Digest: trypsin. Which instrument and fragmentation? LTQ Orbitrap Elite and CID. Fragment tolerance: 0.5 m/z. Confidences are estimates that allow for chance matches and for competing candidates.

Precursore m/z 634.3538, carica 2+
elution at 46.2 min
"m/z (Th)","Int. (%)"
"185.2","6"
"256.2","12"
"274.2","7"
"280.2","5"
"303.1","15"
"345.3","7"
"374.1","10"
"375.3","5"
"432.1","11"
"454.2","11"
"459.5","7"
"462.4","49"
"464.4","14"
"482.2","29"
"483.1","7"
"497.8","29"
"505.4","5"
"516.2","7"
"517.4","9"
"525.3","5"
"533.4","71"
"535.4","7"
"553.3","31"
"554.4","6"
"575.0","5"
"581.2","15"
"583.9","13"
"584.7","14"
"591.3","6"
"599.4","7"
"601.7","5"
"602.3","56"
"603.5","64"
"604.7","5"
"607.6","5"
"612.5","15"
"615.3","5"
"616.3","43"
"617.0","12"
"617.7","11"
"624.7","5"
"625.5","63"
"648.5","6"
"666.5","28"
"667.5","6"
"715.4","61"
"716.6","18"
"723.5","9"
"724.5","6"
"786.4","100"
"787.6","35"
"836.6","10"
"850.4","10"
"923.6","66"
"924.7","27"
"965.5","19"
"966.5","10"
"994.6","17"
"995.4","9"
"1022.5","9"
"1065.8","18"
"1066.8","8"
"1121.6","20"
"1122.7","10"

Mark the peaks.
y3 (303.1); y4 (432.1); y6 (602.3); y7 (715.4); y8 (786.4); y9 (923.6); y9(2+) (462.4); y10 (994.6); y10(2+) (497.8); y11(2+) (533.4); y12(2+) (583.9); b3 (274.2); b4 (345.3); b5 (482.2); b6 (553.3); b7 (666.5); b9 (836.6); b10 (965.5); b11 (1022.5); b12 (1121.6); b2-H2O (185.2); b3-H2O (256.2); b6-H2O (535.4); a5 (454.2); a6 (525.3); precursor-H2O(2+) (625.5); b5 iso1 (483.1); b6 iso1 (554.4); b7 iso1 (667.5); y7 iso1 (716.6); y8 iso1 (787.6); y9 iso1 (924.7); b10 iso1 (966.5); y10 iso1 (995.4); b12 iso1 (1122.7)

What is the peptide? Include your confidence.
TTAAHAIGLEGVK
Confidence: almost certain, 99%

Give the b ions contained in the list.
b3, b4, b5, b6, b7, b9, b10, b11 and b12.

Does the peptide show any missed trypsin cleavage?
Missed sites: 0.

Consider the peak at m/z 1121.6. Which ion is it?
At m/z 1121.6 the ion is b12, which denotes the first 12 residues (TTAAHAIGLEGV), charge 1+.

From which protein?
Imidazolonepropionase-like amidohydrolase (HNR31_002376, A0A7W0BYD6), residues 211 to 223.